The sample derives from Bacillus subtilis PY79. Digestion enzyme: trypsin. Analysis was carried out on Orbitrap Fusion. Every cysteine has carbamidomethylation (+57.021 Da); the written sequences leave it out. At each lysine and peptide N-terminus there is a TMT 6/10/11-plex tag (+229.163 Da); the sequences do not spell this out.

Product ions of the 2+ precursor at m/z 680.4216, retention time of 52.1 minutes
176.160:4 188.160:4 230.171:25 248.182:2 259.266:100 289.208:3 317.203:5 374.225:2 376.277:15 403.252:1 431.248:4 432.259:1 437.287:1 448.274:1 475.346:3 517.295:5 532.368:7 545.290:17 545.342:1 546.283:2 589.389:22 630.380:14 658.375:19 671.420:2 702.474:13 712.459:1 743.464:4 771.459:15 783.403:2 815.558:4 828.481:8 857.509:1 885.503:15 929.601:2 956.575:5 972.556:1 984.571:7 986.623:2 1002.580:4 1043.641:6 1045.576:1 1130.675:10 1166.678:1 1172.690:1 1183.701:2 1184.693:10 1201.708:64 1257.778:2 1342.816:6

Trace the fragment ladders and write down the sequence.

Converting the precursor at m/z 680.4216 (2+) to neutral mass gives 1358.829 Da.

The y ions, taken from the C-terminus, build up from water plus a proton (19.018):
y1 376.277: +357.259 = K(+229.16)
y2 475.346: +99.069 = V
y3 532.368: +57.022 = G
y4 589.389: +57.021 = G
y5 702.474: +113.085 = L/I
y6 815.558: +113.084 = L/I
y7 929.601: +114.043 = N
y8 986.623: +57.022 = G
y9 1043.641: +57.018 = G
Interval from the last y ion to the full peptide (MH+): 316.19 = S with the terminal +229.16

b ions, from the N-terminus, starting at a proton (1.007):
b1 317.203: +316.196 = S with the terminal +229.16
b2 374.225: +57.022 = G
b3 431.248: +57.023 = G
b4 545.290: +114.042 = N
b5 658.375: +113.085 = L/I
b6 771.459: +113.084 = L/I
b7 828.481: +57.022 = G
b8 885.503: +57.022 = G
b9 984.571: +99.068 = V
Mass difference, last b ion to MH+ minus H2O: 357.25 = K(+229.16)

For the matched peptide, SGGNLLGGVK, the calculated mass is 1358.829 Da. The mass differences alone cannot distinguish L from I.

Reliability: high, 99%
Labelled peaks: 230.171 -> intact tag; 589.389 -> y4; 658.375 -> b5; 545.290 -> b4; 376.277 -> y1; 771.459 -> b6; 885.503 -> b8; 630.380 -> a5; 702.474 -> y5; 828.481 -> b7; 532.368 -> y3; 984.571 -> b9; 1043.641 -> y9; 317.203 -> b1; 956.575 -> a9; 517.295 -> a4; 815.558 -> y6; 431.248 -> b3; 743.464 -> a6; 475.346 -> y2; 289.208 -> a1; 671.420 -> prec-H2O++; 374.225 -> b2; 986.623 -> y8; 929.601 -> y7; 403.252 -> a3; 857.509 -> a8